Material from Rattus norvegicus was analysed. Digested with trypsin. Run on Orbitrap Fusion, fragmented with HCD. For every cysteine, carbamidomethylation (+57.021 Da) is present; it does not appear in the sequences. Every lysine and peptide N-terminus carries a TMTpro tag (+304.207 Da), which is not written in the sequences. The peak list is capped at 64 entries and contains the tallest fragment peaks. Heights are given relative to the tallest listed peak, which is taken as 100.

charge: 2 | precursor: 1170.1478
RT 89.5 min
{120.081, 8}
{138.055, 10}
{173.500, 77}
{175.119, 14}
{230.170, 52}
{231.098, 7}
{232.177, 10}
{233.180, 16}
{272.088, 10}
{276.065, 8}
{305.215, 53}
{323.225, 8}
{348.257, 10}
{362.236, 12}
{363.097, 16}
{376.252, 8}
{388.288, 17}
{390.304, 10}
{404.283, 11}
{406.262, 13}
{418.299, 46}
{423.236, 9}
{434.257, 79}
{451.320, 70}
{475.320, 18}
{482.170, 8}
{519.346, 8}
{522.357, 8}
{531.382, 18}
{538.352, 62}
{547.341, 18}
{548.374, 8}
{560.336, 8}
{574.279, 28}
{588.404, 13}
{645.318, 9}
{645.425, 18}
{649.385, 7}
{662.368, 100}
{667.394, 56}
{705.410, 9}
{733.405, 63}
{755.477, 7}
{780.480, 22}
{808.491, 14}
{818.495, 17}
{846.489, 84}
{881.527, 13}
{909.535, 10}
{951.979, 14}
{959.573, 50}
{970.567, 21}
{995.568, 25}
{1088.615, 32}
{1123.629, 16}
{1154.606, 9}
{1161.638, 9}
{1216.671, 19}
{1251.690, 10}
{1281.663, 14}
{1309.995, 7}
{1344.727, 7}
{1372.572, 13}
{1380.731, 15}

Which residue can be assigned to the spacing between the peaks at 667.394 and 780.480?
Here the gap is 113.086, a match for leucine or isoleucine (L/I) with its residue mass of 113.084.

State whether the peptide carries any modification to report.
No modifications to list.

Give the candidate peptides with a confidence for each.
#1 ELDALLEQQNTIESK (prob. 99%)

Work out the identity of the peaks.
451.320 (y1), 538.352 (y2), 667.394 (y3), 780.480 (y4), 881.527 (y5), 995.568 (y6), 1123.629 (y7), 1251.690 (y8), 1380.731 (y9), 434.257 (b1), 547.341 (b2), 662.368 (b3), 733.405 (b4), 846.489 (b5), 959.573 (b6), 1088.615 (b7), 1216.671 (b8), 1344.727 (b9), 649.385 (y3-H2O), 406.262 (a1), 519.346 (a2), 705.410 (a4), 818.495 (a5), 1161.638 (precursor-NH3(2+)), 305.215 (intact tag)

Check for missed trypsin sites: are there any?
Missed cleavages: none.

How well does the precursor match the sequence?
Theoretical m/z = 1170.1511, thus error = -2.8 ppm.

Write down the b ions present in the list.
b1, b2, b3, b4, b5, b6, b7, b8 and b9.

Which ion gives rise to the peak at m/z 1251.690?
You are looking at y8 at m/z 1251.690, which corresponds to the last 8 residues (QQNTIESK), charge 1+.